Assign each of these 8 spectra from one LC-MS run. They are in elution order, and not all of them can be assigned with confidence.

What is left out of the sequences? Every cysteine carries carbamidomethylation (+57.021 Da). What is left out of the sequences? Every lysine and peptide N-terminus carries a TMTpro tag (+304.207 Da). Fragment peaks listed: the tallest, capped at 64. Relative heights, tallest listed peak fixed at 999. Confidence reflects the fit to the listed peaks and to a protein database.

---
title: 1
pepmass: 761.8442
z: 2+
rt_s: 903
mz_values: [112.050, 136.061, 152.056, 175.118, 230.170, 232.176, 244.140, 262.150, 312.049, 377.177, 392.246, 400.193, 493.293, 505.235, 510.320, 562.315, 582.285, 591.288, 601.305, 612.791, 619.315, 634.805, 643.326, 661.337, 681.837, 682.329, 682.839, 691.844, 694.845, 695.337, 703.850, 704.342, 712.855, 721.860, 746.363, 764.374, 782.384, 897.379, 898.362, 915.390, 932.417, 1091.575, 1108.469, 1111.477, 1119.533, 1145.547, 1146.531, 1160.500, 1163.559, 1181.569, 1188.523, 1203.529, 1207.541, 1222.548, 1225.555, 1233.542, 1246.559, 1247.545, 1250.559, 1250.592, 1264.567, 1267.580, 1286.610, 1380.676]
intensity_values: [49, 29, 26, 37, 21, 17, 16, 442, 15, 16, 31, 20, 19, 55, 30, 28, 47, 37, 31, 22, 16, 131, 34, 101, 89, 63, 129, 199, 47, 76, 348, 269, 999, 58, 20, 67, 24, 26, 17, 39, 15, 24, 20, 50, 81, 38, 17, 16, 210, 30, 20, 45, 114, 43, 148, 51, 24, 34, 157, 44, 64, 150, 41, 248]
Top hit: STS[+79.9663]SDRQDSR (tentative, 50%); alternatively STSS[+79.9663]DRQDSR (tentative, 50%)
Assignments, taking the likeliest candidate: 175.118 y1 | 244.140 y2-18 | 262.150 y2 | 377.177 y3 | 392.246 b1 | 400.193 internal-DRQ | 493.293 b2 | 505.235 y4 | 562.315 b3-98 | 582.285 b8-98^2 | 643.326 y5-18 | 661.337 y5 | 712.855 precursor-98^2 | 764.374 b5-98 | 932.417 y8-98 | 1163.559 b8-98 | 1250.592 b9-98

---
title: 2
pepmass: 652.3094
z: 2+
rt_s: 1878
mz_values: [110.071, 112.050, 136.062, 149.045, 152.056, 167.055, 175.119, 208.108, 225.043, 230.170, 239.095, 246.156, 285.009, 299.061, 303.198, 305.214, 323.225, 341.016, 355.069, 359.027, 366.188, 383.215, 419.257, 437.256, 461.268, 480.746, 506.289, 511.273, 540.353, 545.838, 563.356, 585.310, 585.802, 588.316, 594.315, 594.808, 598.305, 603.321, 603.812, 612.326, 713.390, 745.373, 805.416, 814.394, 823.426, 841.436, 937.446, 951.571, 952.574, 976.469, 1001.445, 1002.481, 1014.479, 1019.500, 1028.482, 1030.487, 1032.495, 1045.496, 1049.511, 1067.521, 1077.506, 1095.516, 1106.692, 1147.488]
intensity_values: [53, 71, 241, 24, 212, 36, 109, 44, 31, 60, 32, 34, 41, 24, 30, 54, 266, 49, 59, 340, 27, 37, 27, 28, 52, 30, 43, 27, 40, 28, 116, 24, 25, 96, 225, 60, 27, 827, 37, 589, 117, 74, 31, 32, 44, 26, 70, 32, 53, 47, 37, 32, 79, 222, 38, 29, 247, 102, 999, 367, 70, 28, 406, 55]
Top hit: S[+79.9663]SFSQHAR (fair, 70%); alternatively SS[+79.9663]FSQHAR (speculative, 25%)
Assignments, taking the likeliest candidate: 110.071 immonium H | 175.119 y1 | 246.156 y2 | 305.214 cleaved tag | 366.188 y3-17 | 383.215 y3 | 461.268 b2-98 | 480.746 b6-98^2 | 511.273 y4 | 598.305 y5 | 603.321 precursor-98^2 | 745.373 y6 | 814.394 y7-18 | 823.426 b5-98

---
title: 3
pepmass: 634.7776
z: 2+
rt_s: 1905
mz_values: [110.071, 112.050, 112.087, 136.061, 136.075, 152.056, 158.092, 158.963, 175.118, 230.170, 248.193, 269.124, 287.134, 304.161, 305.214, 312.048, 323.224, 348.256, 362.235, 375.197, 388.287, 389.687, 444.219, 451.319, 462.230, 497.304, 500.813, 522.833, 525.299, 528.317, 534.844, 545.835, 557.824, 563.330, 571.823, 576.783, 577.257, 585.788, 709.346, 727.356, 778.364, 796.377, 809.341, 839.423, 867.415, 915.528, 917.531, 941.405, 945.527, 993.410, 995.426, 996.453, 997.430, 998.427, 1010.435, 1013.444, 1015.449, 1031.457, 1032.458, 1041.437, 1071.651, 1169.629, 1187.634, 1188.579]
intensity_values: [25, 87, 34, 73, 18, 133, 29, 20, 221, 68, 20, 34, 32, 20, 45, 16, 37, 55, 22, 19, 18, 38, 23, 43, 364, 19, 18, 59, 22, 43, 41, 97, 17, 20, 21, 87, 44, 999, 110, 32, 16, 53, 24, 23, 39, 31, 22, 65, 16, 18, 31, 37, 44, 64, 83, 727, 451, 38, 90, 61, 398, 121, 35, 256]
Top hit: GYS[+79.9663]DSAER (firm, 98%)
Assignments: 112.087 immonium R-17 | 136.075 immonium Y | 158.092 y1-17 | 175.118 y1 | 287.134 y2-17 | 304.161 y2 | 305.214 cleaved tag | 362.235 b1 | 375.197 y3 | 444.219 y4-18 | 462.230 y4 | 497.304 a2 | 525.299 b2 | 577.257 y5 | 585.788 precursor-98^2 | 709.346 b4-98 | 796.377 b5-98 | 809.341 y7-98 | 867.415 b6-98 | 996.453 b7-98

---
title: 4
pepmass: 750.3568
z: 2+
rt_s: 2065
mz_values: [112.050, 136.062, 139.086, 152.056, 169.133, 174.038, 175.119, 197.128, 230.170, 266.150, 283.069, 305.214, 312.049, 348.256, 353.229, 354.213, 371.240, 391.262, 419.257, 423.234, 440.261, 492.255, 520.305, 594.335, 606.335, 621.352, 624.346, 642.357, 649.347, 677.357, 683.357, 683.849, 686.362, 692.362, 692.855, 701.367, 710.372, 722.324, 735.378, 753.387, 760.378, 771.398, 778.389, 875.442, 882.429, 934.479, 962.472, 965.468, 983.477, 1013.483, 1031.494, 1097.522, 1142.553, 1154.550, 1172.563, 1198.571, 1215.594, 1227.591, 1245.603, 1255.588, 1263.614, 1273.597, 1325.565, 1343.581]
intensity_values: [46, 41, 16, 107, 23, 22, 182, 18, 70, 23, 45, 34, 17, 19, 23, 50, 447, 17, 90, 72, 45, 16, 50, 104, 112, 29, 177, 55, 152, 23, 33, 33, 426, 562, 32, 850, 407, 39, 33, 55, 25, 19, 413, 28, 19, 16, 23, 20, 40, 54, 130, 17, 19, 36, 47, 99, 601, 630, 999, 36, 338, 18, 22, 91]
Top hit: NTEEPSS[+79.9663]PVR (firm, 99%)
Assignments: 175.119 y1 | 305.214 cleaved tag | 353.229 y3-18 | 354.213 y3-17 | 371.240 y3 | 391.262 a1 | 419.257 b1 | 440.261 y4-98 | 520.305 b2 | 621.352 a3 | 624.346 y6-98 | 649.347 b3 | 701.367 precursor-98^2 | 722.324 y6 | 753.387 y7-98 | 760.378 b4-18 | 778.389 b4 | 875.442 b5 | 882.429 y8-98 | 934.479 a6 | 962.472 b6 | 983.477 y9-98 | 1031.494 b7-98

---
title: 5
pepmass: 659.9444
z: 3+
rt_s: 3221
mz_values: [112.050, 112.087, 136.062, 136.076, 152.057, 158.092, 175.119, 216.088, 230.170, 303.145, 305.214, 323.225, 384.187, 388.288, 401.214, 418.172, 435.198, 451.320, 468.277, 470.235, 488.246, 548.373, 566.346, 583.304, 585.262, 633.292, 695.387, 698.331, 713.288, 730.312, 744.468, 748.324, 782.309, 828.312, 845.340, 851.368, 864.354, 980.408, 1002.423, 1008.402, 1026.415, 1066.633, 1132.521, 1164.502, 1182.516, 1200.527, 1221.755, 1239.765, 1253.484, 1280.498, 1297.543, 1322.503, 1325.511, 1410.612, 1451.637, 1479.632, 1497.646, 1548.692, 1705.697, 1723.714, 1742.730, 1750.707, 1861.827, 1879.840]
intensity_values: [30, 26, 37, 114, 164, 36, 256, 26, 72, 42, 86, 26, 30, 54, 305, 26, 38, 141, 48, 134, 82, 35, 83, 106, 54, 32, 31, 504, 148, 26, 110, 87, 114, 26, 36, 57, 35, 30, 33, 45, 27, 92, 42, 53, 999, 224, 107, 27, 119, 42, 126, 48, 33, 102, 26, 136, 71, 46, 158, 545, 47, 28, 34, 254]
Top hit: YDDYRDYDS[+79.9663]PER (firm, 99%)
Assignments: 112.087 immonium R-17 | 136.076 immonium Y | 158.092 y1-17 | 175.119 y1 | 305.214 cleaved tag | 384.187 y3-17 | 401.214 y3 | 435.198 internal-DYR | 468.277 b1 | 470.235 y4-98 | 583.304 b2 | 585.262 y5-98 | 698.331 b3 | 748.324 y6-98 | 1132.521 b6 | 1182.516 y9-98 | 1280.498 y9 | 1297.543 y10-98 | 1410.612 b8 | 1479.632 b9-98

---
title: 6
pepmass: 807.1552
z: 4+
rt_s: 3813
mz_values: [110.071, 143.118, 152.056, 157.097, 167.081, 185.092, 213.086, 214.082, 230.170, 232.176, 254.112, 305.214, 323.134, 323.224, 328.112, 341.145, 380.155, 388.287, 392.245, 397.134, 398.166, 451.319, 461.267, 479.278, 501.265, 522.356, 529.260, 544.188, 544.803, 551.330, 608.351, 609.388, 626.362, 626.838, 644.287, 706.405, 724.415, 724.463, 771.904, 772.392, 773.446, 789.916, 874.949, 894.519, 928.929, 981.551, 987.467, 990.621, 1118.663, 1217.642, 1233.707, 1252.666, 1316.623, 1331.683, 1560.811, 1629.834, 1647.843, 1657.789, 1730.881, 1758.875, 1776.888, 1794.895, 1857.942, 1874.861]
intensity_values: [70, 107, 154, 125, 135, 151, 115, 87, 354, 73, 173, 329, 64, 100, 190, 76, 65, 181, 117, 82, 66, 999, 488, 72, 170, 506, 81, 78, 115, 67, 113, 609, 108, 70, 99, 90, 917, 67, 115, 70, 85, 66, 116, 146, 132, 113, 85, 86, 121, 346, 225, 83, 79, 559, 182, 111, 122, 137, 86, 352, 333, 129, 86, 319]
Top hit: SS[+79.9663]PKENPDDSEVPSSSGIDSAK (firm, 98%)
Assignments: 157.097 internal-PS-28 | 167.081 internal-PS-18 | 185.092 internal-PS | 213.086 internal-PD | 305.214 cleaved tag | 323.134 internal-ENP-18 | 328.112 internal-PDD | 341.145 internal-ENP | 392.245 b1 | 451.319 y1 | 461.267 b2-98 | 522.356 y2 | 529.260 internal-PSSSGI | 544.188 internal-PDDSE | 544.803 b4^2 | 609.388 y3 | 626.838 y10^2 | 706.405 y4-18 | 724.415 y4 | 772.392 b8^2 | 773.446 internal-PKEN | 894.519 y6 | 928.929 b11-18^2 | 981.551 y7 | 987.467 b12^2 | 990.621 b4-98 | 1217.642 b5 | 1233.707 b6-98 | 1252.666 y10 | 1331.683 b6 | 1560.811 b9-98 | 1647.843 b10-98 | 1776.888 b11-98 | 1874.861 b11

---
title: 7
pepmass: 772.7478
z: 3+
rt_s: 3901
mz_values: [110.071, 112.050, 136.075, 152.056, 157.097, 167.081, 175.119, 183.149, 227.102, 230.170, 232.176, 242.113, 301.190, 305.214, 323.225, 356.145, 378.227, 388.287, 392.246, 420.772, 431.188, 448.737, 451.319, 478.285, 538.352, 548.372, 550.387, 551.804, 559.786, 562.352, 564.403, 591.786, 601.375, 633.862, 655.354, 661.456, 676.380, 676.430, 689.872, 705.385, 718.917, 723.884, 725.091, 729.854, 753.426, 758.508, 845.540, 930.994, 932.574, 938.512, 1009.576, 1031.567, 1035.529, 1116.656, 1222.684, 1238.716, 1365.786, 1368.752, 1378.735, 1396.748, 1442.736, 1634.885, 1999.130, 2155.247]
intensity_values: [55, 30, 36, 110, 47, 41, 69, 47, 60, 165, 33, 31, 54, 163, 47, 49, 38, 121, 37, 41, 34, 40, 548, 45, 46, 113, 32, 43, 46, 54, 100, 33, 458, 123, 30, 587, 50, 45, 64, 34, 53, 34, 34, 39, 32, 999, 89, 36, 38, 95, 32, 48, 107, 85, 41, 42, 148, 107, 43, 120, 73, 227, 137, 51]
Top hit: RAS[+79.9663]PGLSM[+15.9949]PSSSPPIK (firm, 99%)
Assignments: 301.190 b3-98^2 | 305.214 cleaved tag | 378.227 b5-98^2 | 451.319 y1 | 478.285 b7-98^2 | 551.804 b8-98^2 | 564.403 y2 | 591.786 b8-18^2 | 601.375 b3-98 | 661.456 y3 | 758.508 y4 | 845.540 y5 | 932.574 y6 | 1035.529 b7-18 | 1116.656 y8

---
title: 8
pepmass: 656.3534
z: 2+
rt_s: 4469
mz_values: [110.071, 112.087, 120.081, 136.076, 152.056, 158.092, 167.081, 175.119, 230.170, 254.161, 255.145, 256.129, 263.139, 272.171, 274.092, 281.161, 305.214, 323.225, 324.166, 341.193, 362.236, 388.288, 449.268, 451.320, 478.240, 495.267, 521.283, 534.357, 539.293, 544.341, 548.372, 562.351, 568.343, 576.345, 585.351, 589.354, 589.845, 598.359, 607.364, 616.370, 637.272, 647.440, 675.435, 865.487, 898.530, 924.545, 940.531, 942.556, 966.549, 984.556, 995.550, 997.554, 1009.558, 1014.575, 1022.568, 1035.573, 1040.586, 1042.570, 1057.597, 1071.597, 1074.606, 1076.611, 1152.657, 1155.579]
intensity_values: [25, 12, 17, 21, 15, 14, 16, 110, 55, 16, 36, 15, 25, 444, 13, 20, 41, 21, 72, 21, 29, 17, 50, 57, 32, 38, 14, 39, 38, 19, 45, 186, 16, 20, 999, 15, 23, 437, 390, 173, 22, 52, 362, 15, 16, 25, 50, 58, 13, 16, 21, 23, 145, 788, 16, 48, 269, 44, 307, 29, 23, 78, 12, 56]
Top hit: GSLLPTS[+79.9663]PR (firm, 98%)
Assignments: 112.087 immonium R-17 | 158.092 y1-17 | 175.119 y1 | 254.161 y2-18 | 255.145 y2-17 | 272.171 y2 | 305.214 cleaved tag | 341.193 y3-98 | 362.236 b1 | 449.268 b2 | 534.357 a3 | 539.293 y5-98 | 544.341 b3-18 | 562.351 b3 | 607.364 precursor-98^2 | 637.272 y5 | 647.440 a4 | 675.435 b4 | 942.556 b7-98

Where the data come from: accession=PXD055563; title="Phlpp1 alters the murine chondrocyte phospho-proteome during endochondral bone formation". The sample was obtained from Mus musculus. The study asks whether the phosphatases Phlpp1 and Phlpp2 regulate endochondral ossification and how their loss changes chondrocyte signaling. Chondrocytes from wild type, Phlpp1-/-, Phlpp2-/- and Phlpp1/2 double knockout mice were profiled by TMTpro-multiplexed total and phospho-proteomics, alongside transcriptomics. Recorded for this sample: material: chondrocytes; extract: phosphopeptide enriched (Fe-NTA); fraction: 02. Peptides were generated by digestion with trypsin. What were the spectra measured on? Orbitrap Fusion Lumos.